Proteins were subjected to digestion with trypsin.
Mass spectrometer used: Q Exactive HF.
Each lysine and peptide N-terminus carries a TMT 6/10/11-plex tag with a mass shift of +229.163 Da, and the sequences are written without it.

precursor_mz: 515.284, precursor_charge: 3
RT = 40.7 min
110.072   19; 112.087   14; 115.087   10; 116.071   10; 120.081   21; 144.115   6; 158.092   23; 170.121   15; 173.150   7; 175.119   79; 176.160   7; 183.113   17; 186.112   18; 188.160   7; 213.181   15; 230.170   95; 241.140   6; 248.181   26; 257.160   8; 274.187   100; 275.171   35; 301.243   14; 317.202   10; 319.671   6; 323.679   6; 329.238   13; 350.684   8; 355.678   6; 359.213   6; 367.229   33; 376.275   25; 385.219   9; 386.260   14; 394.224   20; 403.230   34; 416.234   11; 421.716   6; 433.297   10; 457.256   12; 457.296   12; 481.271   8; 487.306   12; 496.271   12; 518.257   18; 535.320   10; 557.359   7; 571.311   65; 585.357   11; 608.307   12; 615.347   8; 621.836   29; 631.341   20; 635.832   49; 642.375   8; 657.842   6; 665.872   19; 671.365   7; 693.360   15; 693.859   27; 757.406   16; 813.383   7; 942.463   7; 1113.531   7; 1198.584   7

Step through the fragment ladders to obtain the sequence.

The precursor is at m/z 515.284, its charge is 3+, and its neutral mass is 1542.830 Da.

We read the y series from the C-terminus, starting from water plus a proton (19.018):
y1 175.119: +156.101 = R
y2 274.187: +99.068 = V
y3 403.230: +129.043 = E
y4 518.257: +115.027 = D
y5 631.341: +113.084 = L/I
Going from the last y ion to the whole peptide (MH+): 912.50 = a gap, left open

b series (read from the N-terminus; start 1.007, a proton):
b1 329.238: +328.231 = V with the terminal +229.16
b2 386.260: +57.022 = G
b3 457.296: +71.036 = A
b? 585.357: +128.061 = a gap that fits Q, or A + G (order open)
b? 642.375: +57.018 = G
b? 757.406: +115.031 = D

Given the precursor mass, the b ion at 757.406 and the y ion at 631.341 break bonds that are 156.10 apart: R

Partial sequence: VGA{128.061}GDRLDEVR. L = Leu or Ile.

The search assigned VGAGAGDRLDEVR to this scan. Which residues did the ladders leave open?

128.061: GA, 128.059 by calculation
Whole peptide: calculated 1542.832 Da, measured 1542.830.

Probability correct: 0.99
Labelled peaks: 112.087 -> imm. R-NH3 | 158.092 -> y1-NH3 | 175.119 -> y1 | 230.170 -> intact tag | 257.160 -> y2-NH3 | 274.187 -> y2 | 301.243 -> a1 | 329.238 -> b1 | 385.219 -> y3-H2O | 386.260 -> b2 | 394.224 -> y6(2+) | 403.230 -> y3 | 457.256 -> b8(2+) | 457.296 -> b3 | 518.257 -> y4 | 557.359 -> a5 | 571.311 -> b10(2+) | 585.357 -> b5 | 608.307 -> y12(2+) | 631.341 -> y5 | 635.832 -> b11(2+) | 642.375 -> b6 | 757.406 -> b7 | 942.463 -> y8-NH3 | 1198.584 -> y12-NH3